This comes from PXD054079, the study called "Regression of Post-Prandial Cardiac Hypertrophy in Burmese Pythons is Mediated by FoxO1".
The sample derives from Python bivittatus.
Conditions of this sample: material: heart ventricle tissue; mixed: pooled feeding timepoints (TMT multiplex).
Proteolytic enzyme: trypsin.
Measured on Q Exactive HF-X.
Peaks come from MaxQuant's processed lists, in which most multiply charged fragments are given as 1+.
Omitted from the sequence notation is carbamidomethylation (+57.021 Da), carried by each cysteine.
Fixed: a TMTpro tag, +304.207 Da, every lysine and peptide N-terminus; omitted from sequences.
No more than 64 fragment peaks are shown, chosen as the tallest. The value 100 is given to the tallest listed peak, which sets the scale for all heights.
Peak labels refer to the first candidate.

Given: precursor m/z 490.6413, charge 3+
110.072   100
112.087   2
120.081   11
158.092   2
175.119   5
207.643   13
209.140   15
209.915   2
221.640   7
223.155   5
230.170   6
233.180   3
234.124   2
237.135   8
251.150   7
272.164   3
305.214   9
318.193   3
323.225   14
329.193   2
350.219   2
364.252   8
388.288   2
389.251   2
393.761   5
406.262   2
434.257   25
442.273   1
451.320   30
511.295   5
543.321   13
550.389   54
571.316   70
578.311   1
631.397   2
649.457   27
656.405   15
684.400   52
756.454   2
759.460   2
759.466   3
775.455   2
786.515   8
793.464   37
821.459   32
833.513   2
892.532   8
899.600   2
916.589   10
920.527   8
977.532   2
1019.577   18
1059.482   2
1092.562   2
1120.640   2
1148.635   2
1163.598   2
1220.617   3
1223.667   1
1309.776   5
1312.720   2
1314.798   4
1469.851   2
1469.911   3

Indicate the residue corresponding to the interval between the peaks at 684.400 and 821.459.
The gap is 137.059, which matches histidine (H), residue mass 137.059.

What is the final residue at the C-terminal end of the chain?
The residue is lysine (K).

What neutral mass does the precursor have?
Take the m/z, subtract 1.00728, multiply what remains by 3, and you get 1468.902 Da.

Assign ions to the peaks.
y1 +K (451.320) | y2 +V (550.389) | y3 +V (649.457) | y4 +H (786.515) | y4(2+) (393.761) | y5 +L (899.600) | b1 +E (434.257) | b2 +H (571.316) | b3 +L (684.400) | b4 +H (821.459) | b5 +V (920.527) | a1 (406.262) | a2 (543.321) | a3 (656.405) | a4 (793.464) | a5 (892.532) | parent (1469.911) | int(HV-CO) (209.140) | int(HL-CO) (223.155) | int(HV) (237.135) | int(HL) (251.150) | int(LHV) (350.219) | imm(H) (110.072) | intact tag (305.214)

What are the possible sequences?
EHLHVVK
Match confidence: 99%
Alternatives: none found

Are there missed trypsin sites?
No missed sites.

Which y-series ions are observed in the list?
y1, y2, y3, y4 and y5.

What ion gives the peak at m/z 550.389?
m/z: 550.389 | Ion: y2 | Description: the last 2 residues (VK), charge 1+

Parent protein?
Protein ERGIC-53 (LMAN1, A0A9F2QVW3), residues 449 to 455.